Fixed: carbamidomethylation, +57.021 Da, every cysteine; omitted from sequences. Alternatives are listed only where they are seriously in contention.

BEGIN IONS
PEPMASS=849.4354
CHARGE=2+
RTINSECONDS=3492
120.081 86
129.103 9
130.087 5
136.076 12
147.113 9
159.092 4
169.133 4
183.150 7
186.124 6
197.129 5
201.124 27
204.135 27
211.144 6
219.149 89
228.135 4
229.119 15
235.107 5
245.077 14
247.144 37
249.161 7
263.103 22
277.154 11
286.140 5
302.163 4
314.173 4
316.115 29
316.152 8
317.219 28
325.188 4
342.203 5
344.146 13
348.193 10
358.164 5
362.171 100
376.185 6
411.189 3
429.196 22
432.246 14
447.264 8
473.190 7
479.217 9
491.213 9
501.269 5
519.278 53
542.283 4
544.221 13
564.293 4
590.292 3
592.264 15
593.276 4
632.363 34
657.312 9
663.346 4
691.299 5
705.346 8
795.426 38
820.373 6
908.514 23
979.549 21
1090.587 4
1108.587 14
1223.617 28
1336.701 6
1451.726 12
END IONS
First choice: VFDIDEALYISDLGK
Probability: 99%
Chemical formula: C78H120N16O26
Theoretical neutral mass: 1696.8560 Da
Mass error: +0.2 ppm
Order not fixed by the main ion series: V1-F2
Interpreted peaks: F immonium 120.08; y1-H2O 129.10; y1-NH3 130.09; Y immonium 136.08; y1 147.11; y2-H2O 186.12; internal IS 201.12; y2 204.14; a2 219.15; internal DI 229.12; internal FD-CO 235.11; internal DE 245.08; b2 247.14; internal LY-CO 249.16; internal FD 263.10; internal LY 277.15; internal DLG 286.14; internal EAL 314.17; internal DEA 316.12; internal ISD 316.15; y3 317.22; internal DID 344.15; internal ALY 348.19; internal IDE 358.16; b3 362.17; internal FDI 376.19; internal IDEA 429.20; y4 432.25; internal DIDE 473.19; internal YISD 479.22; internal FDID 491.21; y5-H2O 501.27; y5 519.28; y6 632.36; y7 795.43; y8 908.51; y9 979.55; y10-H2O 1090.59; y10 1108.59; y11 1223.62; y12 1336.70; y13 1451.73

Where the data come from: The sample was taken from Saccharomyces cerevisiae. Recorded for this sample: material: affinity-purified protein complexes from cell lysate; medium: YPD rich medium; time: grown to OD600 1.0; extract: anti-FLAG or IgG bead affinity purification, on-bead trypsin digest. Digest: trypsin. Instrument used: Q Exactive HF. Fragmentation used: HCD.